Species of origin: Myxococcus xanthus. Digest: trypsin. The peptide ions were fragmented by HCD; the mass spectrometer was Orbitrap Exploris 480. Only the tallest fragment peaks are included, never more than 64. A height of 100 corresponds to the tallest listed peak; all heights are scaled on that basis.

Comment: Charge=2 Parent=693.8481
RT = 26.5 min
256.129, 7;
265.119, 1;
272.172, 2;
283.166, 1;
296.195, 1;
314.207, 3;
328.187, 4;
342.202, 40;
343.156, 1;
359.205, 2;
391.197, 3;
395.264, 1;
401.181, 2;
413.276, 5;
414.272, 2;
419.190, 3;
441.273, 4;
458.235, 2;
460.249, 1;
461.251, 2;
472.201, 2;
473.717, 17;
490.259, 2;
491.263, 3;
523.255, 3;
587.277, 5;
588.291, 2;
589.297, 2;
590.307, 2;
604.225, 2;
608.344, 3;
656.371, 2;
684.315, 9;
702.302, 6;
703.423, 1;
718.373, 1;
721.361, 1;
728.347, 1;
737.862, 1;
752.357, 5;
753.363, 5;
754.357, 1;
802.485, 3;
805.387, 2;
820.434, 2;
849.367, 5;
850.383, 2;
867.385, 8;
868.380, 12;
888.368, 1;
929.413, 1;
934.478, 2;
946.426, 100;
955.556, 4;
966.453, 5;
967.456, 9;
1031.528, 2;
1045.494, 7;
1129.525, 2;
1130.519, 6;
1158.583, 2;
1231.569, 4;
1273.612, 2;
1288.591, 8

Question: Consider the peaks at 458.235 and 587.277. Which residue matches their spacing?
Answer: That is a gap of 129.042, so it matches glutamate (E) (residue mass 129.043).

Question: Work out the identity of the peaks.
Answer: y8 = 946.426 | b3 = 342.202 | y8^2+ = 473.717 | y9 = 1045.494 | y6 = 702.302 | a4 = 413.276 | y7 = 849.367 | y5 = 587.277 | int(DIV) = 328.187 | b4 = 441.273 | y9^2+ = 523.255 | a3 = 314.207 | y4 = 458.235 | y10 = 1158.583 | int(PFDED) = 604.225 | y11 = 1273.612 | y8-17 = 929.413

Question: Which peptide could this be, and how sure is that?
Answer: IDIVPFDEDPAR 99%

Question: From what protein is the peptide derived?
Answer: Transcription termination/antitermination protein NusA (nusA, A0AAE6KRH6), residues 305 to 316.

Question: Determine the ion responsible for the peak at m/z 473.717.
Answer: The peak at m/z 473.717 is y8^2+: the last 8 residues (PFDEDPAR), charge 2+.

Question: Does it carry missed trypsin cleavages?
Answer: No, none.